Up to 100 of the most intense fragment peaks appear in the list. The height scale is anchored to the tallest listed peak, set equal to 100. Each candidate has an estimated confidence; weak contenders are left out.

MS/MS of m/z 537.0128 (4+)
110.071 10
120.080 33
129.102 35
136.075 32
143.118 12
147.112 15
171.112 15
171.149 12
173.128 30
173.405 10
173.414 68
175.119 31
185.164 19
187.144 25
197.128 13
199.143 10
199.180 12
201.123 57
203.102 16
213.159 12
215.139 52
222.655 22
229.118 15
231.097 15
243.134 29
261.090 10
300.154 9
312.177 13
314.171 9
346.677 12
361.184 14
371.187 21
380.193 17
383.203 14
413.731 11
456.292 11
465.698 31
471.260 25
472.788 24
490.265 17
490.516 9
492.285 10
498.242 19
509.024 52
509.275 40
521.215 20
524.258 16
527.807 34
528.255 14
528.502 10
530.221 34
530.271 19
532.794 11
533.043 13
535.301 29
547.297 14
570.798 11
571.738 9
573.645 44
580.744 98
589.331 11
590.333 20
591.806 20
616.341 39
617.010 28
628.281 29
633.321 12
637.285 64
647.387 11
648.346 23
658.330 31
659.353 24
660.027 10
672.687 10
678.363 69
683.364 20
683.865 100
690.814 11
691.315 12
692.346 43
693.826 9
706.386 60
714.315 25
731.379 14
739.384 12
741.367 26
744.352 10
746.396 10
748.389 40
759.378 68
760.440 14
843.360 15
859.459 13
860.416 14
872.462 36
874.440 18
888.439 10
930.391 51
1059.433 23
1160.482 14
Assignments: 175.12 = y1+ +R | 361.18 = y3+ +GE | 498.24 = y4+ +H | 714.32 = y6+ +SE | 843.36 = y7+ +E | 930.39 = y8+ +S | 465.70 = y8++ | 1059.43 = y9+ +E | 530.22 = y9++ | 1160.48 = y10+ +T | 580.74 = y10++ | 637.29 = y11++ +L | 693.83 = y12++ +L | 744.35 = y13++ +T | 383.20 = b3+ +RPE | 530.27 = b4+ +F | 658.33 = b5+ +Q | 759.38 = b6+ +T | 380.19 = b6++ | 872.46 = b7+ +L | 521.22 = y9-H2O++ | 571.74 = y10-H2O++ | 628.28 = y11-H2O++ | 741.37 = b6-H2O+ | 371.19 = b6-H2O++ | 731.38 = a6+ | 490.27 = internal FQTL | 110.07 = imm(H) | 120.08 = imm(F)
Candidates, best first:
1. RPEFQTLLTESESEHGER 99%
PTMs: none; Precursor error: +4.0 ppm; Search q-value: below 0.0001; Protein match: EPM2A-interacting protein 1 (EPM2AIP1, Q7L775); Location: 315-332; Precursor neutral mass: 2144.022 Da

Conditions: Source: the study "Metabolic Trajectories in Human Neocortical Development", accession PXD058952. Sample organism: Homo sapiens. Protease used: trypsin. Fragment spectra were generated by HCD and measured on Orbitrap Fusion.